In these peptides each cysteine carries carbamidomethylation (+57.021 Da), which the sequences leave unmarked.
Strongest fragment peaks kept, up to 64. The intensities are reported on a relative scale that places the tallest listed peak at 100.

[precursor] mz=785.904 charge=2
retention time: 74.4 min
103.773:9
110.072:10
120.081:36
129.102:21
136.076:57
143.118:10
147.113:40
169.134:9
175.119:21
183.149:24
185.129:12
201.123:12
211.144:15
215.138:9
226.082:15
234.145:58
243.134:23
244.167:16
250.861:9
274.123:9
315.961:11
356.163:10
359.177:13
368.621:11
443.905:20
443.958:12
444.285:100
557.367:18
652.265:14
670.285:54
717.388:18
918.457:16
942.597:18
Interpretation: (pyro)-QMLENAALCLPISK
Confidence: secure, 99%
PTMs: cyclisation to pyroglutamate on the N-terminus | Formula: C68H115N17O21S2 | Calculated monoisotopic mass: 1569.7895 Da | Intensity explained: 58% | Protein match: Glycosyltransferase (FUT82_16500, A0A0B7GV18) | Location: 56-69 | Precursor neutral mass: 1569.793 Da | Stretches of unproven order: Q1-L3, E4-A6, A7-L8, P11-I12
Labelled peaks:
m/z 129.102: y1-18
m/z 147.113: y1
m/z 183.149: int LP-28
m/z 185.129: int AL
m/z 201.123: int IS
m/z 211.144: int LP
m/z 215.138: int LE-28
m/z 234.145: y2
m/z 243.134: int LE
m/z 274.123: int LC
m/z 356.163: b3
m/z 444.285: y4
m/z 557.367: y5
m/z 670.285: b6
m/z 717.388: y6

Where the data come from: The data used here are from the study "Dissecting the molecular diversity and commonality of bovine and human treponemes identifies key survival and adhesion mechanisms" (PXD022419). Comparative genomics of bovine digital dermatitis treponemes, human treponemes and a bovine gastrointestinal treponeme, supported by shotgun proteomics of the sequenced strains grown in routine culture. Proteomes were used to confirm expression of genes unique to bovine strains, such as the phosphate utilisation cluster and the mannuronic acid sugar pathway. Experimental condition: material: cell pellet. The digestion used trypsin. MS/MS acquired on Q Exactive.